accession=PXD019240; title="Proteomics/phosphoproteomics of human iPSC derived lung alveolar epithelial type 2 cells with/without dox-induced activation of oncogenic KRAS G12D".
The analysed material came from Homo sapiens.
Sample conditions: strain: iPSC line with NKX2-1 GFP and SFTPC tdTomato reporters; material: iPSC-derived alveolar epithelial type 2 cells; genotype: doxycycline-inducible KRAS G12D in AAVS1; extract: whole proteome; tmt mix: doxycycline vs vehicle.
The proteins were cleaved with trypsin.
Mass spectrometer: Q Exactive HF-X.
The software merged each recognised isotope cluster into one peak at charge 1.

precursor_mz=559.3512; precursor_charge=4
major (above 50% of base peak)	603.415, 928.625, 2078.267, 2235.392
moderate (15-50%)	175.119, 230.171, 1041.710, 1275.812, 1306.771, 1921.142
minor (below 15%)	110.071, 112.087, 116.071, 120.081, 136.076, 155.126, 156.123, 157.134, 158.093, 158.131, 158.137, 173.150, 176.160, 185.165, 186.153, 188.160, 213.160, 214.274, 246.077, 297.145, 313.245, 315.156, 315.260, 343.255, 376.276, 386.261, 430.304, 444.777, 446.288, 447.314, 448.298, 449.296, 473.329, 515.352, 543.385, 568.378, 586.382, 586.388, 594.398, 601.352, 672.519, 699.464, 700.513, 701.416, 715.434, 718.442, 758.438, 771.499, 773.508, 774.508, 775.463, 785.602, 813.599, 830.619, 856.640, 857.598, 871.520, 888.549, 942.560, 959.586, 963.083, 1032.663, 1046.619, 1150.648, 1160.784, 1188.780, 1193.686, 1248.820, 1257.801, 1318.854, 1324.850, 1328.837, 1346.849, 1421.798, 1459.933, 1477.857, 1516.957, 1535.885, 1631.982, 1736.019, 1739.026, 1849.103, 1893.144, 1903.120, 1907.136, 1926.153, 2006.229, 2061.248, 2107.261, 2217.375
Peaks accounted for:
mz,ion
112.087,immonium R-NH3
120.081,immonium F
158.093,y(1)-NH3+
175.119,y(1)+
230.171,intact tag
315.260,a(1)+
343.255,b(1)+
444.777,y(6)++
515.352,y(2)-NH3+
586.382,b(6)-NH3++
586.388,y(3)-NH3+
601.352,int. GDAK[+229.1629]
603.415,y(3)+
672.519,a(2)+
699.464,int. K[+229.1629]LDL
700.513,b(2)+
701.416,y(4)-NH3+
718.442,y(4)+
758.438,y(5)-NH3+
775.463,y(5)+
785.602,a(3)+
813.599,b(3)+
871.520,y(6)-NH3+
888.549,y(6)+
928.625,b(4)+
942.560,y(7)-NH3+
959.586,y(7)+
1041.710,b(5)+
1046.619,y(8)+
1160.784,a(6)+
1188.780,b(6)+
1193.686,y(9)+
1257.801,b(7)-H2O+
1275.812,b(7)+
1306.771,y(10)+
1318.854,a(8)+
1328.837,b(8)-H2O+
1346.849,b(8)+
1421.798,y(11)+
1459.933,b(9)+
1516.957,b(10)+
1631.982,b(11)+
Rank 1: [+229.1629]-IK[+229.1629]LDLFSALGDAK[+229.1629]R - 99%
Modified residues: a TMT 6/10/11-plex tag on the N-terminus, a TMT 6/10/11-plex tag on K2 and a TMT 6/10/11-plex tag on K13 | Monoisotopic mass: 2233.3767 Da | Bond coverage: 12 of 13 | Organism: Homo sapiens | Neutral mass: 2233.376 Da